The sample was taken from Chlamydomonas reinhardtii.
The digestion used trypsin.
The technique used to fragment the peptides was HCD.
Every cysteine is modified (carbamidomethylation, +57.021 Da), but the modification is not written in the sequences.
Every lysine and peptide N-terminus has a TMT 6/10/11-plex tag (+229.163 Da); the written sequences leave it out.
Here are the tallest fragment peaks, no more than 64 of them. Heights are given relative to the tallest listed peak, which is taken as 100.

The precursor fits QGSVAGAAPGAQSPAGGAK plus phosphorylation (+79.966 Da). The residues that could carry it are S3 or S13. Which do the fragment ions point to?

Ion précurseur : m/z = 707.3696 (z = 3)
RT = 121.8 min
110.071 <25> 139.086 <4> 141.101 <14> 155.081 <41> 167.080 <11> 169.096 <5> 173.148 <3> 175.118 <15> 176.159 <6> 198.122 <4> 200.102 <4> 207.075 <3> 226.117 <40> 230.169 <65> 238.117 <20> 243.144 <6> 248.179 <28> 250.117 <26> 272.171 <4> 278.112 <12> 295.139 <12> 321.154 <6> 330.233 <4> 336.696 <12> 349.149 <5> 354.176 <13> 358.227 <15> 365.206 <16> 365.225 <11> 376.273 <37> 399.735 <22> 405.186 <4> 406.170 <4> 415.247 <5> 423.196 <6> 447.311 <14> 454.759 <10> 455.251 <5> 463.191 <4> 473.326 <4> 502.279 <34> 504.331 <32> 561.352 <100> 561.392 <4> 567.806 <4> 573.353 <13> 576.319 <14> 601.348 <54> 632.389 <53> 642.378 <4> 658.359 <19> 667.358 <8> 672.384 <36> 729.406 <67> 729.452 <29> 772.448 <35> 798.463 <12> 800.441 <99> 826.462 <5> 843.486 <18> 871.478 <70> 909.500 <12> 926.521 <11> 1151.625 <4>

Modified at S13: QGSVAGAAPGAQS(ph)PAGGAK. On the basis of b6 at 729.406, b7 at 800.441 and b8 at 871.478, the site that fits is S13, not S3.

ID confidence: confident
Interpreted peaks: 561.352 (y4) | 800.441 (b7) | 871.478 (b8) | 729.406 (b6) | 230.169 (whole tag) | 601.348 (b4) | 632.389 (y5) | 155.081 (internal PG) | 226.117 (internal APG) | 376.273 (y1) | 672.384 (b5) | 772.448 (a7) | 502.279 (b3) | 504.331 (y3) | 399.735 (y7-H3PO4²⁺) | 843.486 (a8) | 358.227 (b1) | 447.311 (y2) | 141.101 (internal AP-CO) | 576.319 (y11-H3PO4²⁺) | 573.353 (a4) | 354.176 (internal PGAQ) | 798.463 (y7-H3PO4) | 365.225 (y6²⁺) | 926.521 (y8-H3PO4) | 415.247 (b2) | 169.096 (internal AP) | 200.102 (internal AQ) | 1151.625 (y11-H3PO4) | 330.233 (a1)